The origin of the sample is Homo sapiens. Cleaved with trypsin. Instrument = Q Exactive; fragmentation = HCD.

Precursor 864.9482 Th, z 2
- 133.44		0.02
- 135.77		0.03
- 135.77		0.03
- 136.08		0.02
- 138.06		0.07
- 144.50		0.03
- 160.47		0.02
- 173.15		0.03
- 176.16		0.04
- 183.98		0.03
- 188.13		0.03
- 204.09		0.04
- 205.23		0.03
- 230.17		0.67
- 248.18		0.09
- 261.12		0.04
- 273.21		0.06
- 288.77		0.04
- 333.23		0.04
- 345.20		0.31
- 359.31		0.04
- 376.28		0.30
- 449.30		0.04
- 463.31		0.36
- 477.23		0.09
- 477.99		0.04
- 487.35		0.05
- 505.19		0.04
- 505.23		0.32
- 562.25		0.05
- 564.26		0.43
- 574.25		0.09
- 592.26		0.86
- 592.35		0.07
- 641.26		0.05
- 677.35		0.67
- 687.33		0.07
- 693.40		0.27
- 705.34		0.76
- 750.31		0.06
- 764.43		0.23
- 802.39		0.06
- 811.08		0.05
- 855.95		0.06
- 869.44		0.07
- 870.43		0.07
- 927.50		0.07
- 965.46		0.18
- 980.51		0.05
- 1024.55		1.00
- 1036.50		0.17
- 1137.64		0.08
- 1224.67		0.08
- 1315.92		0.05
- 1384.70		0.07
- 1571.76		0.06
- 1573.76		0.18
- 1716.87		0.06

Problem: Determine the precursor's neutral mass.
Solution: 1727.882 Da, from (m/z − 1.00728) × 2.

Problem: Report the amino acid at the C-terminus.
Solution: K (lysine).

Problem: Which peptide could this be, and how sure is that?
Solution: [+229.1629]-DC[+57.0215]SLPYATESK[+229.1629], very high, 99%

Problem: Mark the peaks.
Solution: Y immonium 136.08, intact tag 230.17, internal PY 261.12, b1+ 345.20, y1+ 376.28, y2+ 463.31, a2+ 477.23, b2+ 505.23, internal PYATE 562.25, a3+ 564.26, b3-H2O+ 574.25, b3+ 592.26, y3+ 592.35, a4+ 677.35, b4-H2O+ 687.33, y4+ 693.40, b4+ 705.34, y5+ 764.43, b5+ 802.39, p-H2O++ 855.95, y6+ 927.50, b6+ 965.46, y7+ 1024.55, b7+ 1036.50, y8+ 1137.64, y9+ 1224.67, y10+ 1384.70